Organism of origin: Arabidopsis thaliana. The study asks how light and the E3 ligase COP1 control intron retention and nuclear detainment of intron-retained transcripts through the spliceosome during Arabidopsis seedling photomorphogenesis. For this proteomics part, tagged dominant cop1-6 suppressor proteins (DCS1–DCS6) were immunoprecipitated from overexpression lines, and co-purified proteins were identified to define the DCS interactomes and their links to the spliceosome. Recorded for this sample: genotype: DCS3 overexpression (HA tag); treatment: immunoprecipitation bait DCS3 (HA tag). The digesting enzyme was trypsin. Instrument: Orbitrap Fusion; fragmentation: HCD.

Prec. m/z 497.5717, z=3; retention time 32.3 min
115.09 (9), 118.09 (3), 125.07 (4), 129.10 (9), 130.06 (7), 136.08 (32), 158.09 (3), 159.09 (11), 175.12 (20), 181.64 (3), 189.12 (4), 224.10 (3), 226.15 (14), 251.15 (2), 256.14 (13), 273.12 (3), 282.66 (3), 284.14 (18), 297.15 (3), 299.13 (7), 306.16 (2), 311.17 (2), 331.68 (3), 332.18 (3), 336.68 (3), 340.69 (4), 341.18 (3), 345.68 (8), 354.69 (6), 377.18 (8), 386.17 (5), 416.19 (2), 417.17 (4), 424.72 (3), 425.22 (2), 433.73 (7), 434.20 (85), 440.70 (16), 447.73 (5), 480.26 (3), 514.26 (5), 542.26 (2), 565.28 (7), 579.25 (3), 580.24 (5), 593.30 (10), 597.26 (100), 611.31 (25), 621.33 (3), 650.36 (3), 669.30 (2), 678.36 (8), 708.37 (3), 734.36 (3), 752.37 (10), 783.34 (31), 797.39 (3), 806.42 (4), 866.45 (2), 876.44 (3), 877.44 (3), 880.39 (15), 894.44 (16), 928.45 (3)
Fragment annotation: y1 at 175.12; y3 at 377.18; y4 at 434.20; y5 at 597.26; y5++ at 299.13; y6 at 783.34; y7 at 880.39; y7++ at 440.70; b2 at 226.15; b7 at 611.31; b7++ at 306.16; b8 at 708.37; b8++ at 354.69; b9 at 894.44; b9++ at 447.73; y1-NH3 at 158.09; y2-NH3 at 273.12; y4-H2O at 416.19; y4-NH3 at 417.17; y5-H2O at 579.25; y5-NH3 at 580.24; b7-H2O at 593.30; b7-H2O++ at 297.15; b8-H2O++ at 345.68; b9-H2O at 876.44; a9 at 866.45; internal-PW-CO at 256.14; internal-PW at 284.14; imm(Y) at 136.08; imm(W) at 159.09; b9-H2O 13C at 877.44
Likeliest peptide: PKGPSGSPWYGSDR
Confidence in the match: 99%
Other contenders: n/a
Modifications: none
Molecular formula: C66H95N19O21
Theoretical neutral mass: 1489.6950 Da
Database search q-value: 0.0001
Order not shown by the fragments: P1-K2, G3-S7, S12-D13